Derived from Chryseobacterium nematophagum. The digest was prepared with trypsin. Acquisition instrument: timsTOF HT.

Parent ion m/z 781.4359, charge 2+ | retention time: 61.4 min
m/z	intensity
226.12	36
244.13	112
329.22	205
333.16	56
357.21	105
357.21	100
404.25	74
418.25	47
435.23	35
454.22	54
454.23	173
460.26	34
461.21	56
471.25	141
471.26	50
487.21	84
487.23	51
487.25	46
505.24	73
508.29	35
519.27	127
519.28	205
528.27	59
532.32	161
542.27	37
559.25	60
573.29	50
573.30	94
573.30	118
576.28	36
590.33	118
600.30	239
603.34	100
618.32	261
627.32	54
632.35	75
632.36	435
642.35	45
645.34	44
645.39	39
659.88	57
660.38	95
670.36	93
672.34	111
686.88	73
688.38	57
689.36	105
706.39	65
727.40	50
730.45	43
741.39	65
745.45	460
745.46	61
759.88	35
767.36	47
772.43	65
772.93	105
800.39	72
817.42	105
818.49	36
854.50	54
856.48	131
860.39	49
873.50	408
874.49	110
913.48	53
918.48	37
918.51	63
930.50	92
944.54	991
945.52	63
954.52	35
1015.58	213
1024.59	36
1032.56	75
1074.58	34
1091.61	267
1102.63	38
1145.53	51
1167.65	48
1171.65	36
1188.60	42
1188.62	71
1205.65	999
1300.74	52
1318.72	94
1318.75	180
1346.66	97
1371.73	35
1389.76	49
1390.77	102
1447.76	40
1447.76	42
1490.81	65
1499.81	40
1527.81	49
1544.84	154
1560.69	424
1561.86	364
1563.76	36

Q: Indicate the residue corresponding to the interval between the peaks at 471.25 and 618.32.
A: Observed difference: 147.07. Matching residue: phenylalanine (F). Residue mass: 147.07.

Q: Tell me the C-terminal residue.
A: Lysine, symbol K.

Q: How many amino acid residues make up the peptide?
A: Length: 15 residues.

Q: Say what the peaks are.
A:
m/z 404.25: y4+
m/z 519.28: y5+
m/z 632.36: y6+
m/z 745.45: y7+
m/z 873.50: y8+
m/z 944.54: y9+
m/z 1091.61: y10+
m/z 1205.65: y11+
m/z 603.34: y11++
m/z 1318.75: y12+
m/z 659.88: y12++
m/z 1389.76: y13+
m/z 1490.81: y14+
m/z 244.13: b3+
m/z 357.21: b4+
m/z 471.25: b5+
m/z 618.32: b6+
m/z 689.36: b7+
m/z 817.42: b8+
m/z 930.50: b9+
m/z 856.48: y8-NH3+
m/z 1074.58: y10-NH3+
m/z 1188.62: y11-NH3+
m/z 1300.74: y12-H2O+
m/z 686.88: y13-NH3++
m/z 226.12: b3-H2O+
m/z 454.23: b5-NH3+
m/z 672.34: b7-NH3+
m/z 800.39: b8-NH3+
m/z 913.48: b9-NH3+
m/z 329.22: a4+
m/z 590.33: a6+
m/z 772.43: precursor-H2O++
m/z 772.93: precursor-NH3++
m/z 1561.86: precursor+
m/z 333.16: NFA internal
m/z 460.26: FAQL internal
m/z 461.21: NFAQ internal

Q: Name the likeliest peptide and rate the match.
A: {"ATAINFAQLLDSVAK": 0.99}

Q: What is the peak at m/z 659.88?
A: For m/z 659.88, the assignment is y12++: the last 12 residues (INFAQLLDSVAK), charge 2+.

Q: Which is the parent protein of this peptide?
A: tRNA-2-methylthio-N(6)-dimethylallyladenosine synthase (miaB, A0A3M7LDP1), residues 248 to 262.

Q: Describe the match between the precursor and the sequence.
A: Calculated m/z: 781.4329; error: +3.9 ppm.

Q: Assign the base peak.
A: Ion: y11+. m/z: 1205.65. Corresponds to the last 11 residues (NFAQLLDSVAK), charge 1+.